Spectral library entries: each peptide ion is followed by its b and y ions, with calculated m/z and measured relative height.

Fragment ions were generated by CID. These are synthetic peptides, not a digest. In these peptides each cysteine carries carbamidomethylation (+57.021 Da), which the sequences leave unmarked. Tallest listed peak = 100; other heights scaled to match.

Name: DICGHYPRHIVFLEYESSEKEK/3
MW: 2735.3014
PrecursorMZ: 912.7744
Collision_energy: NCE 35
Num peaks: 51
276.155 3 y2
292.118 1 b5++
354.182 1 y6++
389.149 3 b3
404.250 9 y3
422.176 1 b7++
446.170 2 b4
500.227 6 b8++
500.235 6 y8++
533.293 3 y4
564.756 1 y9++
568.756 35 b9++
583.229 18 b5
620.325 10 y5
621.298 5 y10++
625.298 52 b10++
674.833 78 b11++
694.833 6 y11++
707.357 29 y6
744.367 5 y12++
746.293 34 b6
748.367 85 b12++
800.909 8 y13++
804.909 59 b13++
843.345 3 b7
869.430 100 b14++
869.438 100 y14++
947.489 5 y15++
996.015 79 y16++
999.447 59 b8
999.463 59 y8
1015.483 44 b16++
1077.547 50 y17++
1102.515 5 b18++
1128.505 41 y9
1136.505 10 b9
1146.076 16 y18++
1167.036 17 b19++
1241.590 24 y10
1249.589 6 b10
1295.605 14 b21++
1348.658 7 b11
1388.658 30 y11
1487.726 15 y12
1495.726 2 b12
1600.810 2 y13
1608.810 1 b13
1737.853 1 b14
1737.869 1 y14
1900.916 1 b15
1991.023 1 y16

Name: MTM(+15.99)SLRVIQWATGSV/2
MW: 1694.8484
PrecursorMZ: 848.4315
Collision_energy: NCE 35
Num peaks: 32
262.140 1 y3
363.187 10 y4
380.131 2 b3
418.212 1 b7++
434.225 12 y5
467.163 1 b4
558.812 2 y10++
580.247 2 b5
615.354 3 y11++
620.304 28 y6
631.823 10 b10++
658.870 6 y12++
667.341 27 b11++
717.865 32 b12++
732.387 29 y13++
736.348 5 b6
746.376 16 b13++
748.362 25 y7
782.911 4 y14++
789.892 100 b14++
835.416 4 b7
861.446 3 y8
948.501 32 b8
960.515 1 y9
1076.559 38 b9
1116.616 2 y10
1229.700 1 y11
1262.638 29 b10
1316.732 2 y12
1333.676 31 b11
1434.723 3 b12
1578.777 1 b14

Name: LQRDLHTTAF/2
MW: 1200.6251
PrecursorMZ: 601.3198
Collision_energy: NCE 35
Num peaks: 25
237.123 7 y2
242.150 1 b2
313.685 1 b5++
338.171 2 y3
345.184 2 y6++
382.214 8 b6++
398.251 3 b3
402.698 1 y7++
432.738 20 b7++
439.219 8 y4
480.749 5 y8++
483.262 52 b8++
513.278 33 b4
518.780 100 b9++
544.778 18 y9++
576.278 11 y5
626.362 14 b5
689.362 14 y6
763.421 39 b6
804.389 1 y7
864.469 9 b7
960.490 1 y8
965.516 1 b8
1036.553 2 b9
1088.548 1 y9

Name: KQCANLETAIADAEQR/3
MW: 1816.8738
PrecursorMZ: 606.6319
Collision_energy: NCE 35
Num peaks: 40
175.119 1 y1
209.099 1 b3++
252.132 1 y4++
257.161 1 b2
303.178 9 y2
345.164 3 y6++
358.181 2 b6++
401.706 11 y7++
417.191 1 b3
422.703 5 b7++
432.220 18 y3
437.225 4 y8++
473.227 6 b8++
487.749 6 y9++
488.229 6 b4
503.257 16 y4
508.745 33 b9++
552.270 6 y10++
565.287 100 b10++
600.806 28 b11++
602.271 1 b5
618.284 54 y5
658.319 13 b12++
689.321 72 y6
693.838 30 b13++
701.352 1 y13++
715.356 5 b6
758.359 18 b14++
781.367 1 y14++
802.405 28 y7
822.388 19 b15++
844.398 8 b7
845.397 5 y15++
873.442 3 y8
945.446 2 b8
974.490 2 y9
1016.483 8 b9
1103.533 1 y10
1129.567 1 b10
1200.604 1 b11

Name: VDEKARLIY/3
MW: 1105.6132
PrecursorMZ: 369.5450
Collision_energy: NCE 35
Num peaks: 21
182.081 15 y1
215.103 9 b2
236.624 1 b4++
272.142 1 b5++
295.165 2 y2
318.197 1 y5++
344.145 1 b3
350.193 1 b6++
382.245 2 y6++
406.735 2 b7++
408.249 1 y3
446.766 24 y7++
463.277 25 b8++
472.240 2 b4
504.280 100 y8++
543.277 1 b5
564.350 1 y4
635.388 1 y5
699.378 1 b6
763.482 1 y6
812.462 1 b7

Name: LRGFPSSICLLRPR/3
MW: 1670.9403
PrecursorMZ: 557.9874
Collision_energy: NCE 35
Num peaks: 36
164.111 1 b3++
175.119 4 y1
214.640 1 y3++
270.192 6 b2
271.182 2 y4++
272.172 18 y2
286.171 3 b5++
327.214 1 b3
373.203 5 b7++
428.273 9 y3
464.281 23 y7++
474.282 12 b4
507.797 4 y8++
509.761 3 b9++
541.357 16 y4
566.303 1 b10++
571.335 2 b5
599.840 26 y10++
654.441 7 y5
658.367 8 b6
673.374 12 y11++
700.895 30 b12++
701.885 100 y12++
745.399 24 b7
749.422 14 b13++
779.935 2 y13++
814.472 10 y6
858.483 14 b8
927.556 7 y7
1014.588 1 y8
1018.514 5 b9
1101.620 1 y9
1131.598 3 b10
1198.672 1 y10
1244.682 1 b11
1402.762 1 y12

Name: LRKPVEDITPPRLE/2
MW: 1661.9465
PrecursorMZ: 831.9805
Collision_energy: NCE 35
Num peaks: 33
261.145 1 y2
270.192 7 b2
398.287 12 b3
413.245 1 y7++
417.246 3 y3
419.743 2 b7++
476.285 4 b8++
495.340 2 b4
514.298 5 y4
535.280 1 y9++
575.335 2 b10++
594.409 27 b5
611.351 55 y5
623.861 1 b11++
633.340 2 y11++
697.388 15 y12++
701.912 43 b12++
712.399 19 y6
723.451 61 b6
758.454 25 b13++
775.438 7 y13++
825.483 77 y7
838.478 100 b7
940.510 46 y8
951.562 13 b8
1052.610 30 b9
1069.552 10 y9
1149.663 2 b10
1168.621 3 y10
1246.715 2 b11
1265.674 55 y11
1393.769 34 y12
1402.817 1 b12

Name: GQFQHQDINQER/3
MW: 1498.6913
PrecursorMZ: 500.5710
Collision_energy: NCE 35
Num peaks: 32
175.119 1 y1
186.087 8 b2
216.614 1 y3++
273.635 2 y4++
299.640 1 b5++
304.162 2 y2
330.177 2 y5++
333.156 2 b3
363.670 1 b6++
387.691 1 y6++
421.183 4 b7++
432.220 5 y3
451.720 2 y7++
461.214 2 b4
477.725 15 b8++
520.249 10 y8++
534.747 2 b9++
546.263 30 y4
584.279 8 y9++
598.273 1 b5
598.776 2 b10++
657.813 100 y10++
659.347 6 y5
663.297 1 b11++
721.842 1 y11++
726.332 1 b6
774.374 1 y6
841.359 3 b7
902.433 1 y7
954.443 1 b8
1039.492 1 y8
1068.486 1 b9